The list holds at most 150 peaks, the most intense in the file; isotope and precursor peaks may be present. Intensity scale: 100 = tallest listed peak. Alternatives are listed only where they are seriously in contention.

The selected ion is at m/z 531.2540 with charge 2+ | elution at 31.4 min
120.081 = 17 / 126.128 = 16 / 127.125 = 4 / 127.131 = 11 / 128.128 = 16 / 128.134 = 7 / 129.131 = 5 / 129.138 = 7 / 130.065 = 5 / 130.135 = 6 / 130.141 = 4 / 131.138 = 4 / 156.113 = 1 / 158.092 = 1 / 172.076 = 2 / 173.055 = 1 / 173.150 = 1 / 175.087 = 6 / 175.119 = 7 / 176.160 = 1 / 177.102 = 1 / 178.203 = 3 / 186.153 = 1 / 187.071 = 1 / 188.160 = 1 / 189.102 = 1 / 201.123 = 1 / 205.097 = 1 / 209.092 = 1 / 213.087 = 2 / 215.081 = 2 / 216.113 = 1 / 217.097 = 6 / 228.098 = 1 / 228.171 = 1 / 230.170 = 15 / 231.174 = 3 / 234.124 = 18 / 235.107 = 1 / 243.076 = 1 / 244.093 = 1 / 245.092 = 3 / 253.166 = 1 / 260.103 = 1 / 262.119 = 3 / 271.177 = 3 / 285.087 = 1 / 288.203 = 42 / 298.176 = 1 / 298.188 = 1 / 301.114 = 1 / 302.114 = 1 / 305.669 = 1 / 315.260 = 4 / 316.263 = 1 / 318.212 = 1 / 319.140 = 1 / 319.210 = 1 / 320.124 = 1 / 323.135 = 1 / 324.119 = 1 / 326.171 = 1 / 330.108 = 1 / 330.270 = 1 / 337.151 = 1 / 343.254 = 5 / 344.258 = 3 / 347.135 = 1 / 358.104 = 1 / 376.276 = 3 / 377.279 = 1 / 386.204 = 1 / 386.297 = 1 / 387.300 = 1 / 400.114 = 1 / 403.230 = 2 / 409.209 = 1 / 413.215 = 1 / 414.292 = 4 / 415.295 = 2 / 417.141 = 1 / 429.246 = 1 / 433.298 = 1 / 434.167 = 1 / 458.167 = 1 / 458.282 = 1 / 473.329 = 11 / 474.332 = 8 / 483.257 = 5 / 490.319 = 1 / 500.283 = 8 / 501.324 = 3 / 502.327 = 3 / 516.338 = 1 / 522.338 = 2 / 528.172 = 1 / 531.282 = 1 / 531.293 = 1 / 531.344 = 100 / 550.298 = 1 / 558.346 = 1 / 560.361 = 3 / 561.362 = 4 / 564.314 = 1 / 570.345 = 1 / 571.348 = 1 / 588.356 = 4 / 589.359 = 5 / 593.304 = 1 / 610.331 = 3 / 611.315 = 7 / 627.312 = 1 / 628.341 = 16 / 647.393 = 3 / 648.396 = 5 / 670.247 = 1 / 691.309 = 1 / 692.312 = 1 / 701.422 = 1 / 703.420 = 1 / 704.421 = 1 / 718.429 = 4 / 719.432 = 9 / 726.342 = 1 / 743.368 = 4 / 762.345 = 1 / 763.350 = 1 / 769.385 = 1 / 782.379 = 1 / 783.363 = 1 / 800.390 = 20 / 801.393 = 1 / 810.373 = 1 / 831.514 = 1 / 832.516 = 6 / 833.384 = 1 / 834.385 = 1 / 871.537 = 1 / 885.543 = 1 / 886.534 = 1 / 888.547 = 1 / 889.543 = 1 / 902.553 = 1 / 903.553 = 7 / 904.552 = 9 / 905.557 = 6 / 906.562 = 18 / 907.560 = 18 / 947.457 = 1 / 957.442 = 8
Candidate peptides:
* NFGDQPDIR (confidence 0.99)
Modifications: none; Monoisotopic mass: 1060.4938 Da; Error: -0.3 ppm; Matched intensity: 42%; Bond coverage: 8 of 8; Protein's organism: Mus musculus; Observed mass: 1060.493 Da
Interpreted peaks: 120.081 -> Imm-F; 126.128 -> tag reporter; 127.125 -> tag reporter; 127.131 -> tag reporter; 128.128 -> tag reporter; 128.134 -> tag reporter; 129.131 -> tag reporter; 129.138 -> tag reporter; 130.135 -> tag reporter; 130.141 -> tag reporter; 131.138 -> tag reporter; 158.092 -> y1-NH3; 173.055 -> internal GD; 175.119 -> y1; 177.102 -> internal FG-CO; 205.097 -> internal FG; 213.087 -> internal PD; 234.124 -> a2; 244.093 -> internal DQ; 245.092 -> b2-NH3; 262.119 -> b2; 271.177 -> y2-NH3; 288.203 -> y2; 301.114 -> internal GDQ; 302.114 -> b3-NH3; 305.669 -> y5-H2O^2; 319.140 -> b3; 320.124 -> internal FGD; 326.171 -> internal PDI; 386.204 -> y3-NH3; 403.230 -> y3; 417.141 -> b4-NH3; 434.167 -> b4; 483.257 -> y4-NH3; 500.283 -> y4; 610.331 -> y5-H2O; 611.315 -> y5-NH3; 628.341 -> y5; 726.342 -> y6-NH3; 743.368 -> y6; 782.379 -> y7-H2O; 783.363 -> y7-NH3; 800.390 -> y7; 801.393 -> y7 M+1; 947.457 -> y8

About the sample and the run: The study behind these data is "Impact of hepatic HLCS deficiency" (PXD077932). Source species: Mus musculus. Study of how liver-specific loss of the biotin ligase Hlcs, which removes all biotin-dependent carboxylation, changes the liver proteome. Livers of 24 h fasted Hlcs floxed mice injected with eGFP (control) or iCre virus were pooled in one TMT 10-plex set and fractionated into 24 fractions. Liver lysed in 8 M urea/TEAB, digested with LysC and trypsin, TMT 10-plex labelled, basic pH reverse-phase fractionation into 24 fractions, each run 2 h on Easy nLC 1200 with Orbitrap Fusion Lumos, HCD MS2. Conditions of this sample: run type: fraction series; material: liver; genotype: Hlcs floxed; time: 24 h fasted; tmt mix: eGFP-injected control and iCre-injected Hlcs liver knockout; fraction: 9. The peptides come from proteins digested with trypsin. Fragment spectra were generated by HCD and measured on Orbitrap Fusion Lumos.